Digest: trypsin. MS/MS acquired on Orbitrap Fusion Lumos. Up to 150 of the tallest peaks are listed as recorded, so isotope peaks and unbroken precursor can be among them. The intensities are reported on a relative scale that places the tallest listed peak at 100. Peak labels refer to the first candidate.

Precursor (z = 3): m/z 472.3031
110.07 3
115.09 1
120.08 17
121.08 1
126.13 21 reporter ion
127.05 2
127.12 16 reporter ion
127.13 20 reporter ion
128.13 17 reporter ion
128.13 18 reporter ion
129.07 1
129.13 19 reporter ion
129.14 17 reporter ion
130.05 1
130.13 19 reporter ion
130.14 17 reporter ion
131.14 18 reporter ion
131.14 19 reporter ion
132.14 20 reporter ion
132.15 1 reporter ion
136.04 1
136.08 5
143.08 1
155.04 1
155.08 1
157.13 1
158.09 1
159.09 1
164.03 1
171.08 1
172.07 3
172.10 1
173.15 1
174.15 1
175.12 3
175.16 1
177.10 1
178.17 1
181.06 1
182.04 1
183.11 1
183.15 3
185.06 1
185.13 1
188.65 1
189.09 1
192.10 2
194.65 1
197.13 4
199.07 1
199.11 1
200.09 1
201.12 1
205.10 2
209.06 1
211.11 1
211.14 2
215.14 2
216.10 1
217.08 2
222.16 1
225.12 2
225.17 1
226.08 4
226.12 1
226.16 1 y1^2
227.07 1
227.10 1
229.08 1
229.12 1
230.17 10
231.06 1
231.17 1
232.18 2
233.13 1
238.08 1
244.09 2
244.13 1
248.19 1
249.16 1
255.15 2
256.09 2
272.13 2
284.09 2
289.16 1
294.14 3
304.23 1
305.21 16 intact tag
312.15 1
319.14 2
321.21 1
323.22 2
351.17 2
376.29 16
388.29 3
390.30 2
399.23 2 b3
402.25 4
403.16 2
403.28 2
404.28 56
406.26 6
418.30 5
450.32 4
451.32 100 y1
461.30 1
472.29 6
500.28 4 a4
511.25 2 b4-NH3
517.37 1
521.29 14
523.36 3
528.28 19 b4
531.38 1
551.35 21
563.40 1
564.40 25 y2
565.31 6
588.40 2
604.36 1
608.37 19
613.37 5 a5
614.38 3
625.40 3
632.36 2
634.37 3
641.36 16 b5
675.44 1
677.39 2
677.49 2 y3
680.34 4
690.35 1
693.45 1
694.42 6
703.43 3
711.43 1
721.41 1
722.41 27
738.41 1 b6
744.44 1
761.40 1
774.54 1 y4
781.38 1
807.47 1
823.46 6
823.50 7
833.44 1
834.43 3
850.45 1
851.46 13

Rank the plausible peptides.
RLEEIPLIK[TMTpro] (prob. 99%)